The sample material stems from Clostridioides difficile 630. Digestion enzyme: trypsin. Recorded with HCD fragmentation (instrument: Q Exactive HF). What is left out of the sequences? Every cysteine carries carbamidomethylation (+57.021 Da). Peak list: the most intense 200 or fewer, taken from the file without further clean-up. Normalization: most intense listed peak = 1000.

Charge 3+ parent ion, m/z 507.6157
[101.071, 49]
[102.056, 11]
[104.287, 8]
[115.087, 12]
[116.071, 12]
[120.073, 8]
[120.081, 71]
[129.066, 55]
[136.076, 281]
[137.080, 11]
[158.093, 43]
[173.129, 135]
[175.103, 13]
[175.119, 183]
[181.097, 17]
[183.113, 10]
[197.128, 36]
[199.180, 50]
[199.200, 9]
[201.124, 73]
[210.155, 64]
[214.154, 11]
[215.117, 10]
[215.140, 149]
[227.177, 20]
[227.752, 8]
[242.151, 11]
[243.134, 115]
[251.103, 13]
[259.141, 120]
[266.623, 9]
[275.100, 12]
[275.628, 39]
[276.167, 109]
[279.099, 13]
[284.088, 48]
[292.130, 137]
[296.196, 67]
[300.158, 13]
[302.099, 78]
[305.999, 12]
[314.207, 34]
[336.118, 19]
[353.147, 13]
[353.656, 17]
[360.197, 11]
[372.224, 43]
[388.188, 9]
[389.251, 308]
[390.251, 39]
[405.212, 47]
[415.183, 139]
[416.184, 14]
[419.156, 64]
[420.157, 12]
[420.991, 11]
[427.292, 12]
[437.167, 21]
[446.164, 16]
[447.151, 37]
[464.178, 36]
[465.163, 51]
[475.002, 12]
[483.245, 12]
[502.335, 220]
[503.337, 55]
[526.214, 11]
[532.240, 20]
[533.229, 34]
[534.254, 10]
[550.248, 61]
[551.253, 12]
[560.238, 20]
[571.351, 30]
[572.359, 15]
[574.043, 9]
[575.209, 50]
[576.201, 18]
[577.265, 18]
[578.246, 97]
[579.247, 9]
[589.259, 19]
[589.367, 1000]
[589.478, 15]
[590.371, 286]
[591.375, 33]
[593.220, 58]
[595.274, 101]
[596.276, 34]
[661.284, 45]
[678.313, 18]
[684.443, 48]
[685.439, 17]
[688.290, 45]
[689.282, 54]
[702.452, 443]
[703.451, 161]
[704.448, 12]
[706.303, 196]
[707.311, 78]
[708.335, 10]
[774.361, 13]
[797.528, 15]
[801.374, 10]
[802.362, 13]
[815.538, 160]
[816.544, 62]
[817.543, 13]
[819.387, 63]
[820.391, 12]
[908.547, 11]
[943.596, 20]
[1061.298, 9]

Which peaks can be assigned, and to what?
- 175.119: y1
- 276.167: y2
- 389.251: y3
- 502.335: y4
- 589.367: y5
- 702.452: y6
- 815.538: y7
- 943.596: y8
- 243.134: b2
- 300.158: b3
- 415.183: b4
- 578.246: b5
- 706.303: b6
- 819.387: b7
- 158.093: y1-17
- 259.141: y2-17
- 372.224: y3-17
- 571.351: y5-18
- 684.443: y6-18
- 797.528: y7-18
- 560.238: b5-18
- 688.290: b6-18
- 689.282: b6-17
- 801.374: b7-18
- 802.362: b7-17
- 215.140: a2
- 550.248: a5
- 678.313: a6
- 173.129: internal LS-28
- 183.113: internal LS-18
- 199.180: internal LL-28
- 201.124: internal LS
- 214.154: internal QL-28
- 227.177: internal LL
- 242.151: internal QL
- 251.103: internal DY-28
- 279.099: internal DY
- 284.088: internal EGD-18
- 292.130: internal YQ
- 296.196: internal LLS-18
- 302.099: internal EGD
- 314.207: internal LLS
- 336.118: internal GDY
- 405.212: internal YQL
- 427.292: internal LLSL
- 464.178: internal GDYQ
- 465.163: internal EGDY
- 101.071: Imm-Q
- 102.056: Imm-E
- 136.076: Imm-Y
- 137.080: Imm-Y isotope
- 390.251: y3 isotope
- 416.184: b4 isotope
- 503.337: y4 isotope
- 551.253: a5 isotope
- 572.359: y5-18 isotope
- 579.247: b5 isotope
- 590.371: y5 isotope
- 591.375: y5 2nd isotope
- 703.451: y6 isotope
- 704.448: y6 2nd isotope
- 707.311: b6 isotope
- 816.544: y7 isotope
- 817.543: y7 2nd isotope
- 820.391: b7 isotope

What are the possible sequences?
IEGDYQLLSLITR, probability 99%

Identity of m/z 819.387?
m/z 819.387, ion b7, the first 7 residues (IEGDYQL), charge 1+.